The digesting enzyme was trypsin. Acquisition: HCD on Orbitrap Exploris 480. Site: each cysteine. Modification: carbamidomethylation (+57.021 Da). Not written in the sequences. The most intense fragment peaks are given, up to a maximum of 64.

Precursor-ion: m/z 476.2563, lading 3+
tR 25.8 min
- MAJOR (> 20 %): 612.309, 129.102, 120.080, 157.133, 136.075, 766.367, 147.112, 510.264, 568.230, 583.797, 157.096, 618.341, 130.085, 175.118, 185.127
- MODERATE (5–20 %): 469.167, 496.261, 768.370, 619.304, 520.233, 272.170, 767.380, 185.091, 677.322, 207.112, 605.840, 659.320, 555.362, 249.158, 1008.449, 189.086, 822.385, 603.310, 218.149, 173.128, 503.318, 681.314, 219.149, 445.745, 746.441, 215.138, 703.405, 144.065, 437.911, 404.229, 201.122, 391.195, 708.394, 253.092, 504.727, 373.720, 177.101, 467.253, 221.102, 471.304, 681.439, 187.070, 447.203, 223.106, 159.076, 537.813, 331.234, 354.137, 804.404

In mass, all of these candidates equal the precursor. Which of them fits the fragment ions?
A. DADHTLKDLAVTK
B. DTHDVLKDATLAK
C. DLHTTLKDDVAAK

B - DTHDVLKDATLAK. Matched b and y ions: 3 for A, 12 for B and 2 for C.

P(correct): 0.99
Explained peaks: 147.112 y1, 218.149 y2, 331.234 y3, 503.318 y5, 618.341 y6, 746.441 y7, 373.720 y7^2+, 605.840 y11^2+, 404.229 y11^3+, 437.911 y12^3+, 354.137 b3, 469.167 b4, 568.230 b5, 681.314 b6, 129.102 y1-H2O, 130.085 y1-NH3, 201.122 y2-NH3, 189.086 a2